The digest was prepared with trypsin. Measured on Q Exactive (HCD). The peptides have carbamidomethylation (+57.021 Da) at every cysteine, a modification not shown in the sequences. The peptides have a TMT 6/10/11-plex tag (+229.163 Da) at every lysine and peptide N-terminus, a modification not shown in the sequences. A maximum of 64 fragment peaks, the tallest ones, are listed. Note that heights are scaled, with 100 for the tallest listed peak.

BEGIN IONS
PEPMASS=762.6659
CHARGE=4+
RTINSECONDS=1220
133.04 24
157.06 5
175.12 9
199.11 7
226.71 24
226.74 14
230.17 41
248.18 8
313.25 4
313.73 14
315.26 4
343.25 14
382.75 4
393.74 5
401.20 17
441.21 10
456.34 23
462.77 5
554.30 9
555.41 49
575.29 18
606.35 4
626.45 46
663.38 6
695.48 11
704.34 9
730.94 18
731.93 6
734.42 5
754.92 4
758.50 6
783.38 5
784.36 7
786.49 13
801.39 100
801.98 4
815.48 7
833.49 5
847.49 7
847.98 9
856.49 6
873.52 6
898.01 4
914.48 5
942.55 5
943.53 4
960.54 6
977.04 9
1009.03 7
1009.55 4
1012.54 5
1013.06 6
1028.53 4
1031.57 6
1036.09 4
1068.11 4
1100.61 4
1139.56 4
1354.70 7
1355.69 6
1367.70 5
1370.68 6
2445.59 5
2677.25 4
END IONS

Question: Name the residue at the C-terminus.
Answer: Arginine, written R.

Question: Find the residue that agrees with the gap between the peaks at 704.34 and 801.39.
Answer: Between the peaks lies a gap of 97.05, matching proline (P), for which the residue mass is 97.05.

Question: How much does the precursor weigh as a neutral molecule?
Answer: Applying (m/z − 1.00728) × 4 yields 3046.634 Da.

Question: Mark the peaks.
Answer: 133.04 = immonium C(cam), 175.12 = y1, 199.11 = int(PT), 230.17 = cleaved tag, 315.26 = a1, 343.25 = b1, 401.20 = y7++, 441.21 = int(PTQN), 456.34 = b2, 554.30 = int(PTQNL), 555.41 = b3, 575.29 = y5, 606.35 = int(TM(ox)K), 626.45 = b4, 663.38 = int(GTM(ox)K), 704.34 = y6, 783.38 = y7-H2O, 784.36 = y7-NH3, 786.49 = b5, 801.39 = y7, 847.49 = b12++, 847.98 = b12++ M+1, 856.49 = y13++, 873.52 = b6, 914.48 = y8, 942.55 = b7-H2O, 960.54 = b7, 977.04 = y16-CH4SO++, 1009.03 = y16++, 1009.55 = y16++ M+1, 1028.53 = y9, 1031.57 = b8, 1139.56 = y10-NH3, 1354.70 = y12, 1355.69 = y12 M+1

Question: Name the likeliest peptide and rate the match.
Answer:
#1 IIVACSSAGTM(ox)KPTQNLPEGQQSR (confident)